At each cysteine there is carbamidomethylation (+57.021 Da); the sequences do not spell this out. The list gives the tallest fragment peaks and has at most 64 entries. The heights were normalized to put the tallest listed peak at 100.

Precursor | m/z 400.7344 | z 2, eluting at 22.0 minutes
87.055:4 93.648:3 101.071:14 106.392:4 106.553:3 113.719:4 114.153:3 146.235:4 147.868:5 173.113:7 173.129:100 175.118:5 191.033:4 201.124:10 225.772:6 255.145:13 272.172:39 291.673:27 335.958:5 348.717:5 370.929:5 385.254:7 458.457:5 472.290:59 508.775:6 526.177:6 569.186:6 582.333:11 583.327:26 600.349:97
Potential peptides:
#1 SLQSIPR | very strong
Share of listed intensity explained: 83%
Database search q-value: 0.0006
From protein: D-alanyl-D-alanine carboxypeptidase (FEAC_08450, A0A0D8FWD0)
Order taken from the database: S1-L2
Identified fragments: 101.071 = imm. Q | 173.129 = a2 | 175.118 = y1 | 201.124 = b2 | 255.145 = y2-NH3 | 272.172 = y2 | 291.673 = y5-H2O²⁺ | 385.254 = y3 | 472.290 = y4 | 582.333 = y5-H2O | 583.327 = y5-NH3 | 600.349 = y5

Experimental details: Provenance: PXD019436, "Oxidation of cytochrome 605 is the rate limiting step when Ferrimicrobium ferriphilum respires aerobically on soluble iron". Organism: Ferrimicrobium acidiphilum DSM 19497. Sample conditions: strain: DSM 19497; material: cells. Digestion was done with trypsin. The measurements used Orbitrap Fusion as the mass spectrometer and HCD for fragmentation.